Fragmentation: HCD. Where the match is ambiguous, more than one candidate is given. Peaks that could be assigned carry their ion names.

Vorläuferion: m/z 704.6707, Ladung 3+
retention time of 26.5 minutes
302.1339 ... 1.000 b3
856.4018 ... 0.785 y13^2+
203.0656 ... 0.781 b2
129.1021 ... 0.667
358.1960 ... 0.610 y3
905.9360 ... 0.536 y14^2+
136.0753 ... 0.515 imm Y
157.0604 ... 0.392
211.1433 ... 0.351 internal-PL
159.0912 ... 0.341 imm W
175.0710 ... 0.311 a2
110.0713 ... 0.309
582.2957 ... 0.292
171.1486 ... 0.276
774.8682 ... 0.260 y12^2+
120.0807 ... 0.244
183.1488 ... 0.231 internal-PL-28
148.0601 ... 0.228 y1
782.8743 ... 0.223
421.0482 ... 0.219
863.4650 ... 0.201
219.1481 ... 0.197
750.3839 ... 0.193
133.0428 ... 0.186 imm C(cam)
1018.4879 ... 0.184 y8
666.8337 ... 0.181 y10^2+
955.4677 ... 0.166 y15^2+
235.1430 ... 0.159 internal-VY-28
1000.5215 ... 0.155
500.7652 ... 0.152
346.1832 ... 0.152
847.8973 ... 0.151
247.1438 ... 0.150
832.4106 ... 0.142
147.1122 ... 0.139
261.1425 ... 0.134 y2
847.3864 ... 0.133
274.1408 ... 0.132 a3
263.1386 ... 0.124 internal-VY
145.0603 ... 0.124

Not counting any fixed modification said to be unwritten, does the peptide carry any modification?
Reportable modification: yes; carbamidomethylation on C13.

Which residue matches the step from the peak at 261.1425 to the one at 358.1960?
The spacing of 97.0535 matches proline (P), whose residue mass is 97.0528.

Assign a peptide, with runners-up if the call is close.
SDVVYTDWKKDKC[+57.0215]EPLE
ID confidence: 99%

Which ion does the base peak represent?
m/z 302.1339 corresponds to b3, i.e. the first 3 residues (SDV), charge 1+.

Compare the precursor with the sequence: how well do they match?
Theoretical m/z = 704.6700, thus error = +1.0 ppm.